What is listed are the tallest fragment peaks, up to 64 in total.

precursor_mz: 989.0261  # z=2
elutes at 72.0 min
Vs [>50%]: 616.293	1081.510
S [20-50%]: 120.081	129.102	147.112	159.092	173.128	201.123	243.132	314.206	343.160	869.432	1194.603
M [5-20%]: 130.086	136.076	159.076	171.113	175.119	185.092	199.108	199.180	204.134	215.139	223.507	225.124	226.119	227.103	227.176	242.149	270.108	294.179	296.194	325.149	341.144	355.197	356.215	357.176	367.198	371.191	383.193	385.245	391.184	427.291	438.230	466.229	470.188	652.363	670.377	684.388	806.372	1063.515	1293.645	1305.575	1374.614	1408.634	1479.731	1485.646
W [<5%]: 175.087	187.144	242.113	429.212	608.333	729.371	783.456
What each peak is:
- 147.112: y_1
- 391.184: y_3
- 616.293: y_5
- 869.432: y_8
- 1081.510: y_10
- 1194.603: y_11
- 1293.645: y_12
- 1479.731: y_14
- 201.123: b_2
- 314.206: b_3
- 427.291: b_4
- 684.388: b_7
- 783.456: b_8
- 129.102: y_1-H2O
- 130.086: y_1-NH3
- 1063.515: y_10-H2O
- 296.194: b_3-H2O
- 173.128: a_2
- 199.180: int. LI-CO
- 226.119: int. PQ
- 227.176: int. LI
- 270.108: int. PDG
- 294.179: int. PVP
- 341.144: int. PQD
- 357.176: int. AADV
- 371.191: int. IAAD
- 383.193: int. LPDG
- 466.229: int. PDGPV
- 470.188: int. PQDE
Leading candidate: TVLIAADVLPDGPVPQDEK [99%]
Mods: none; Chemical formula: C88H145N21O30; Precursor mass error: -4.5 ppm; Intensity explained: 63%; Bonds covered: 11 of 18; Source protein: Coiled-coil domain-containing protein 134 (Ccdc134, Q8C7V8); Residues: 82-100; Taxon: Mus musculus; Observed mass: 1976.038 Da; Order not shown by the fragments: T1-V2, A6-D7, P10-D11, G12-V14, P15-Q16, D17-E18

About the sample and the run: Sample from Mus musculus. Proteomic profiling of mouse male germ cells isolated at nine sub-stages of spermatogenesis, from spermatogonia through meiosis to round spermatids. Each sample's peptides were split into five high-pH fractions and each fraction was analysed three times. Conditions of this sample: material: male germ cells; time: round spermatids; fraction: fraction 1. Enzyme: trypsin. The fragmentation method was HCD, and the measurements were made on Q Exactive HF.